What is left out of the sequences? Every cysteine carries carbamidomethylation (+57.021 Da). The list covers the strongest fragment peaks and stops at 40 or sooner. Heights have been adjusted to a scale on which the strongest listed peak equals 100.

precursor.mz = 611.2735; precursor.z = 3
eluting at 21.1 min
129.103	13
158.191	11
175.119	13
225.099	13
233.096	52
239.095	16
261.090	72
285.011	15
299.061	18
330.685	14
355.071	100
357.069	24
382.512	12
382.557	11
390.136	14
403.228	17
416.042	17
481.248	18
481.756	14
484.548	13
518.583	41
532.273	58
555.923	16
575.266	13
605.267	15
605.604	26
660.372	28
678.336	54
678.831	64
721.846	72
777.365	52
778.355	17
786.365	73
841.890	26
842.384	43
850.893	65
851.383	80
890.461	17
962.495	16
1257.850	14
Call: MEESHQEATEKEVER (near certain, 99%)
Modifications: none | Mass error: -3.7 ppm | Matched intensity: 58% | Source protein: Non-structural maintenance of chromosomes element 4 homolog A (NSMCE4A, Q9NXX6) | Protein positions: 255-269 | Neutral mass: 1830.799 Da | Order taken from the database: H5-E7, T9-E10, V13-E14
Fragment assignments:
129.103	13 = ?
158.191	11 = ?
175.119	13 = y(1)
225.099	13 = internal SH
233.096	52 = a(2)
239.095	16 = ?
261.090	72 = b(2)
285.011	15 = ?
299.061	18 = ?
330.685	14 = y(5)²⁺
355.071	100 = ?
357.069	24 = ?
382.512	12 = ?
382.557	11 = ?
390.136	14 = b(3)
403.228	17 = y(3)
416.042	17 = ?
481.248	18 = y(8)²⁺
481.756	14 = ?
484.548	13 = ?
518.583	41 = ?
532.273	58 = y(4)
555.923	16 = ?
575.266	13 = ?
605.267	15 = parent-H2O³⁺
605.604	26 = parent-NH3³⁺
660.372	28 = y(5)
678.336	54 = y(11)²⁺
678.831	64 = ?
721.846	72 = y(12)²⁺
777.365	52 = y(13)-H2O²⁺
778.355	17 = ?
786.365	73 = y(13)²⁺
841.890	26 = y(14)-H2O²⁺
842.384	43 = y(14)-NH3²⁺
850.893	65 = y(14)²⁺
851.383	80 = ?
890.461	17 = y(7)
962.495	16 = ?
1257.850	14 = ?

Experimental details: Origin (species): Homo sapiens. Digestion protease: trypsin. How were the ions fragmented? By HCD.